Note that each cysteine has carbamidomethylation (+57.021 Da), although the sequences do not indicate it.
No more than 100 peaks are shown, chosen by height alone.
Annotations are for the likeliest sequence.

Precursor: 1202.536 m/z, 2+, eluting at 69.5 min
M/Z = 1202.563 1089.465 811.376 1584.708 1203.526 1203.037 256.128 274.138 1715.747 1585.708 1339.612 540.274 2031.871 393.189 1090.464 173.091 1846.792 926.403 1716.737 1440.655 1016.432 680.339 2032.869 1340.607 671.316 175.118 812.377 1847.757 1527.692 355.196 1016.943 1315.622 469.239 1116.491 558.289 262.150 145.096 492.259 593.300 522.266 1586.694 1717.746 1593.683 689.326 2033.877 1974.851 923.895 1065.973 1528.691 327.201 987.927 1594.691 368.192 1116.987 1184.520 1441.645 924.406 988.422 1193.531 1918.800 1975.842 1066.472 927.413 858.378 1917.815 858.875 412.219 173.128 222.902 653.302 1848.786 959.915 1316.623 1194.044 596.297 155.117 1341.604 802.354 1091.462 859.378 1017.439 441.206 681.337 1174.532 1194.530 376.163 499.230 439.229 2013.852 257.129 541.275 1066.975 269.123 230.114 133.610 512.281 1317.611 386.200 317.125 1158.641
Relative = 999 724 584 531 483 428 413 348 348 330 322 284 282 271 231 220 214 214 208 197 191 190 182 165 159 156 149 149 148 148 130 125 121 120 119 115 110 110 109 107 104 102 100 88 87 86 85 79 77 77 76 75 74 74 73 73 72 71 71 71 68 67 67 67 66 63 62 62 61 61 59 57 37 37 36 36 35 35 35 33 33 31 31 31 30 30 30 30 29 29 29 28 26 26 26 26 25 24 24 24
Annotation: y1 +R at 175.118; y2 +S at 262.150; y3 +M at 393.189; y4 +V at 492.259; y5 +T at 593.300; y6 +S at 680.339; y7 +M at 811.376; y8 +D at 926.403; y9 +Y at 1089.465; y11 +HI at 1339.612; y12 +T at 1440.655; y13 +S at 1527.692; y14 +G at 1584.708; y15 +M at 1715.747; y15++ at 858.378; y16 +M at 1846.792; y16++ at 923.895; y17 +A at 1917.815; y18 +G at 1974.851; y18++ at 987.927; y19 +G at 2031.871; y19++ at 1016.432; y20++ +V at 1065.973; y21++ +T at 1116.491; b2 +TA at 173.091; b3 +T at 274.138; b7 at 558.289; b8 +M at 689.326; b14 at 1315.622; b16 +YD at 1593.683; y3-NH3 at 376.163; y19-H2O at 2013.852; b3-H2O at 256.128; b4-H2O at 355.196; b5-H2O at 412.219; b6-H2O at 469.239; b7-H2O at 540.274; b8-H2O at 671.316; b9-H2O at 802.354; b13-H2O at 1184.520; a2 at 145.096; precursor-H2O++ at 1193.531; internal GGAM at 317.125; internal STHI at 439.229; b3-H2O isotope at 257.129; b7-H2O isotope at 541.275; y6 isotope at 681.337; y7 isotope at 812.377; y15++ isotope at 858.875; y15++ 2nd isotope at 859.378; y8 isotope at 927.413; y18++ isotope at 988.422; y20++ isotope at 1066.472; y20++ 2nd isotope at 1066.975; y9 isotope at 1090.464; y9 2nd isotope at 1091.462; y21++ isotope at 1116.987; b14 isotope at 1316.623; y11 isotope at 1340.607; y11 2nd isotope at 1341.604; y13 isotope at 1528.691; y14 isotope at 1585.708; b16 isotope at 1594.691; y15 isotope at 1716.737; y15 2nd isotope at 1717.746; y18 isotope at 1975.842; y19 isotope at 2032.869; y19 2nd isotope at 2033.877
Candidate: TATVGGAMMGSTHIYDMSTVMSR
Probability correct: 99%
Mods: none
Formula: C98H162N28O34S4
Theoretical neutral mass: 2403.0691 Da
Share of listed intensity explained: 74%
Bond coverage: 20 of 22
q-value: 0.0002

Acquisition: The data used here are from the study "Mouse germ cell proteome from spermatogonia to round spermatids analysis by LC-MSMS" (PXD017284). The analysed material came from Mus musculus. Experimental condition: material: male germ cells; fraction: fraction 4. The digestion used trypsin. Instrument: Q Exactive HF; fragmentation: HCD.